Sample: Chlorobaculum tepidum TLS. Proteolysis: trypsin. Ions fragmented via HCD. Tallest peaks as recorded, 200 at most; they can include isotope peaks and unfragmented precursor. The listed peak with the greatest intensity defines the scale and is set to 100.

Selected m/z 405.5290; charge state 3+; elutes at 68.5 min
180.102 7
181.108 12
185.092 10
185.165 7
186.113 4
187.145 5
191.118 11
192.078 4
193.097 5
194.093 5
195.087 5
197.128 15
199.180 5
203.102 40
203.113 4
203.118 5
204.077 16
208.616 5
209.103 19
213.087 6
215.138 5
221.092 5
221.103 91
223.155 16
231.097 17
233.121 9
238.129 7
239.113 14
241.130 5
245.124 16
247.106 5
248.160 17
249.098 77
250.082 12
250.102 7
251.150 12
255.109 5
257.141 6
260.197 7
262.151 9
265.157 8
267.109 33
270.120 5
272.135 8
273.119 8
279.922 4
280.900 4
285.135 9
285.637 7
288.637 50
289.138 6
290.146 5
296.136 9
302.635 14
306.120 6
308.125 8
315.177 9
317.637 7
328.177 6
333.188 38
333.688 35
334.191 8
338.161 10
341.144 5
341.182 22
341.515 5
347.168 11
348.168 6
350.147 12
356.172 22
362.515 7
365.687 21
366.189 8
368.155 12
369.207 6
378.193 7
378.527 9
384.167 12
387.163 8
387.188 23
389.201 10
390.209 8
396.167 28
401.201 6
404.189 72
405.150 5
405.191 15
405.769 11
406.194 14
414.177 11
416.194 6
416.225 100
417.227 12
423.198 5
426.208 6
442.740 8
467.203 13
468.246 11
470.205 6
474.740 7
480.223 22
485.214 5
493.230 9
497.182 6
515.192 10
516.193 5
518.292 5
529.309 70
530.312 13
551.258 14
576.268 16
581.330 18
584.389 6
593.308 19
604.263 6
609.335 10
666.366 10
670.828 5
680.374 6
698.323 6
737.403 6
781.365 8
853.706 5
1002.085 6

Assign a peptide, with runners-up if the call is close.
EHFAHLM(+15.99)ASR - 0.99

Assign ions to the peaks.
262.151 y2, 333.188 y3, 480.223 y4, 593.308 y5, 365.687 y6^2, 401.201 y7^2, 474.740 y8^2, 362.515 y9^3, 267.109 b2, 414.177 b3, 485.214 b4, 245.124 y2-NH3, 315.177 y3-H2O, 416.225 y4-CH4SO, 529.309 y5-CH4SO, 666.366 y6-CH4SO, 333.688 y6-CH4SO^2, 737.403 y7-CH4SO, 369.207 y7-CH4SO^2, 442.740 y8-CH4SO^2, 249.098 b2-H2O, 396.167 b3-H2O, 467.203 b4-H2O, 604.263 b5-H2O, 302.635 b5-H2O^2, 239.113 a2, 356.172 internal HFA, 493.230 internal HFAH, 250.102 b2-H2O 13C, 334.191 y6-CH4SO^2 13C, 366.189 y6^2 13C, 417.227 y4-CH4SO 13C, 530.312 y5-CH4SO 13C
Likely co-fragmented peptide: TEHM(+15.99)FFGGDR, 3+, precursor 404.84. Ions: 231.097 b2, 290.146 y2, 347.168 y3, 368.155 b3, 404.189 y4, 515.192 b4, 551.258 y5, 698.323 y6